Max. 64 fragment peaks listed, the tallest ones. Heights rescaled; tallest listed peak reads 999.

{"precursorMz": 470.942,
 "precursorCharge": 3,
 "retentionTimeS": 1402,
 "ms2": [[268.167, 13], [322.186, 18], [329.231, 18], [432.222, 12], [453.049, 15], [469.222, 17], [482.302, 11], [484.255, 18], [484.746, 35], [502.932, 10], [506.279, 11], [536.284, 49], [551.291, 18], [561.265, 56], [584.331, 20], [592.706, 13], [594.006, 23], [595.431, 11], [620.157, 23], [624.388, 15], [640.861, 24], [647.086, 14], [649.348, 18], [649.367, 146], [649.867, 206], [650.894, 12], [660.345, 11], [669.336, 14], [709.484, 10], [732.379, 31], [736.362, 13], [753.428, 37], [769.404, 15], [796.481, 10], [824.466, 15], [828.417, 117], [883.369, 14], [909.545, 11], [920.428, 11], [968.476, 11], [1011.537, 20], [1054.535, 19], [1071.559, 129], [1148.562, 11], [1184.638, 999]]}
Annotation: 432.222: y4, 561.265: y5, 828.417: y8, 1071.559: y10, 536.284: y10++, 1184.638: y11, 649.367: y12++, 484.255: y9-NH3++, 1054.535: y10-NH3, 268.167: internal PAV, 649.867: y12++ M+1
Best candidate: IILSRPAVEAGER [very high]
Modifications: none
Chemical formula: C61H107N19O19
Share of listed intensity explained: 76%
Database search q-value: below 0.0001
Organism: Brucella abortus
Order not fixed by the main ion series: S4-R5, P6-V8, A10-R13

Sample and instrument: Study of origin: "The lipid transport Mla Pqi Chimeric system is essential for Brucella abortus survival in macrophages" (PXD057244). This one is from Brucella abortus. Conditions of this sample: material: cell lysate; extract: Strep-tag affinity pull-down of MpcA (MagStrep XT beads). Enzymatic digestion was performed using trypsin. Instrument for these spectra: timsTOF Pro.